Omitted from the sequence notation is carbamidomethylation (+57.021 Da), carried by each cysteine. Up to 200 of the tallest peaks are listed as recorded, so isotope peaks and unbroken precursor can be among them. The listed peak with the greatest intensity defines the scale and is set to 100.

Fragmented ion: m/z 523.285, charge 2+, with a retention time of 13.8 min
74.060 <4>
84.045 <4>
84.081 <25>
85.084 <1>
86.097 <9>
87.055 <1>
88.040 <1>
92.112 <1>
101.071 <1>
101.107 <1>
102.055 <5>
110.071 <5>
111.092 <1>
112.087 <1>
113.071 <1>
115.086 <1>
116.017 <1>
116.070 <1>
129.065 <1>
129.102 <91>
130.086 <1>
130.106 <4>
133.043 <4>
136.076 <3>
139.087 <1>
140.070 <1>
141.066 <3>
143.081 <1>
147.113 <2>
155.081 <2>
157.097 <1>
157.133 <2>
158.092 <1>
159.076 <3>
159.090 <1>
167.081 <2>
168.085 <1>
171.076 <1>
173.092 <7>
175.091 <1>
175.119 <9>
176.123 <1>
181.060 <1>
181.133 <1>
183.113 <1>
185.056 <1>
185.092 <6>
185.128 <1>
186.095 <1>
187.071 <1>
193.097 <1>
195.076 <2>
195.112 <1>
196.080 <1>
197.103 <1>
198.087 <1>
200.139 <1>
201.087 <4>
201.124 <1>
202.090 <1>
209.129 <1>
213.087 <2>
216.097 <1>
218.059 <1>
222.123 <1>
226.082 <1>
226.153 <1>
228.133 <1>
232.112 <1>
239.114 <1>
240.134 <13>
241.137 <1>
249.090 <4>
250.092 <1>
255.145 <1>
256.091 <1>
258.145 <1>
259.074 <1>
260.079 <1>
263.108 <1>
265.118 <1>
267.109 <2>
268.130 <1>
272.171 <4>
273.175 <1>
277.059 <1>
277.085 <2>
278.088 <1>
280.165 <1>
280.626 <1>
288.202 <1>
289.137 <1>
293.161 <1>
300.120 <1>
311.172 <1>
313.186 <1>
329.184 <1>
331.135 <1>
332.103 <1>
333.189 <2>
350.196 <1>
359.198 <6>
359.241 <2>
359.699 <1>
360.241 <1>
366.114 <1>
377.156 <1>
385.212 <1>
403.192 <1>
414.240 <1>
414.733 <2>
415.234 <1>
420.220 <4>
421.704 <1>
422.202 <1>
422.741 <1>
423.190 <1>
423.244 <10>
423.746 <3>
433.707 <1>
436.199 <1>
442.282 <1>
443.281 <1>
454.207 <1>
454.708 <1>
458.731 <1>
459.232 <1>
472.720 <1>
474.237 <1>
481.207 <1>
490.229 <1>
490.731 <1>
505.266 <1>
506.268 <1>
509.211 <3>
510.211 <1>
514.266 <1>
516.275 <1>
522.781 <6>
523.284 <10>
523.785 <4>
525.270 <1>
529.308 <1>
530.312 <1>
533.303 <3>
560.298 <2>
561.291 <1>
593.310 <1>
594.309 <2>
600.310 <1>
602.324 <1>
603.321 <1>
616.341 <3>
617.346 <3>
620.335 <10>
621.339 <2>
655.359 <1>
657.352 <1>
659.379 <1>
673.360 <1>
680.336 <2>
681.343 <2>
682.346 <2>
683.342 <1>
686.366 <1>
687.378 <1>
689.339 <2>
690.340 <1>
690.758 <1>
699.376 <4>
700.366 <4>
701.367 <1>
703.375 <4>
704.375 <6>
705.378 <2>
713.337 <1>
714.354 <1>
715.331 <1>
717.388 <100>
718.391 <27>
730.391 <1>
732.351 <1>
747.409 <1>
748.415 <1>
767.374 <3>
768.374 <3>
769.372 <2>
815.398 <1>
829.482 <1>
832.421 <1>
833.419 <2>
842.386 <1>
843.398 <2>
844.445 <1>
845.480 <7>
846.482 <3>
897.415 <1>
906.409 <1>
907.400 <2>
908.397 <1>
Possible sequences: {"AEKPSLSGTR": 0.99}
Molecular formula: C43H76N14O16
Backbone bonds with an ion: 7 of 9
Protein: 5MP1/2-like HEAT domain-containing protein (MEDL_25034, A0A8S3RS40)
Protein positions: 5-14
Protein's organism: Mytilus edulis
Neutral mass: 1044.555 Da
Order not fixed by the main ion series: A1-E2, G8-T9
Fragment annotation:
175.119,y1
333.189,y3
420.220,y4
533.303,y5
620.335,y6
717.388,y7
359.198,y7(2+)
845.480,y8
423.244,y8(2+)
201.087,b2
329.184,b3
158.092,y1-NH3
403.192,y4-NH3
516.275,y5-NH3
602.324,y6-H2O
699.376,y7-H2O
700.366,y7-NH3
350.196,y7-H2O(2+)
414.240,y8-H2O(2+)
414.733,y8-NH3(2+)
311.172,b3-H2O
173.092,a2
523.284,prec(2+)
141.066,int(GT-H2O)
157.097,int(PS-CO)
159.076,int(GT)
167.081,int(PS-H2O)
183.113,int(SL-H2O)
185.092,int(PS)
201.124,int(SL)
226.153,int(KP)
240.134,int(EK-H2O)
258.145,int(EK)
313.186,int(KPS)
74.060,T immonium
84.045,E-H2O immonium
84.081,K-NH3 immonium
86.097,L/I immonium
101.107,K immonium
102.055,E immonium
112.087,R-NH3 immonium
85.084,K-NH3 immonium 13C
168.085,int(PS-H2O) 13C
176.123,y1 13C
186.095,int(PS) 13C
202.090,b2 13C
241.137,int(EK-H2O) 13C
359.699,y7(2+) 13C
415.234,y8-NH3(2+) 13C
423.746,y8(2+) 13C
523.785,prec(2+) 13C
621.339,y6 13C
701.367,y7-NH3 13C
718.391,y7 13C
846.482,y8 13C
Another precursor seems to contribute: M(ox)ESSSM(ox)ALR, 2+, precursor 522.23. Ions: b2 277.085, y2 288.202, y3 359.241, y5 593.310, y6 680.336, y7 767.374

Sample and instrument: The sample under study is from Mytilus edulis. Experimental condition: material: digestive gland mitochondria; extract: phosphoprotein enrichment; treatment: hypoxia-reoxygenation (10 min anoxia, 15 min reoxygenation). Proteolytic enzyme: trypsin. The experiment used Q Exactive as its mass spectrometer.